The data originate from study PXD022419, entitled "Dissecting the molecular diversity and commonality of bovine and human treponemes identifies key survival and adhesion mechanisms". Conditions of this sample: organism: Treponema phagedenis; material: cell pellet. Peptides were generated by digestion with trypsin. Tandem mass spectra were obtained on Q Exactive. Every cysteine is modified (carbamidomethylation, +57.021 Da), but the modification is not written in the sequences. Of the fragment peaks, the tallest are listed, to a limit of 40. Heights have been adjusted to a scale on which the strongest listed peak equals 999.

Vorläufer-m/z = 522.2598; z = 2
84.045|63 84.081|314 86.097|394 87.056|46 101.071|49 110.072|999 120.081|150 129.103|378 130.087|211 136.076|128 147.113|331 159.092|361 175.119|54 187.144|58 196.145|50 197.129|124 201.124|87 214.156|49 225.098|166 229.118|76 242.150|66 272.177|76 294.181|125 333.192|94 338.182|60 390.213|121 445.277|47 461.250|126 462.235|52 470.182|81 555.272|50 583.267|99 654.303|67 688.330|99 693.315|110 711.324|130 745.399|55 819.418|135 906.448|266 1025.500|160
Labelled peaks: imm(K-NH3) at 84.081 | imm(L/I) at 86.097 | imm(H) at 110.072 | y1-H2O at 129.103 | y1-NH3 at 130.087 | y1 at 147.113 | imm(W) at 159.092 | b2 at 225.098 | LAG internal at 242.150 | y2 at 333.192 | y3 at 390.213 | y4 at 461.250 | b5 at 470.182 | a6 at 555.272 | b6 at 583.267 | b7 at 654.303 | b8-H2O at 693.315 | b8 at 711.324 | y8 at 819.418 | y9 at 906.448
Matches:
  HSGGMLAGWK, near certain
Elemental formula: C46H70N14O12S | Calculated mass: 1042.5018 Da | Share of listed intensity explained: 74% | Cleavages seen: 7 of 9 | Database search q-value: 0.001 | Precursor neutral mass: 1042.505 Da | Specificity: one end was not made by the enzyme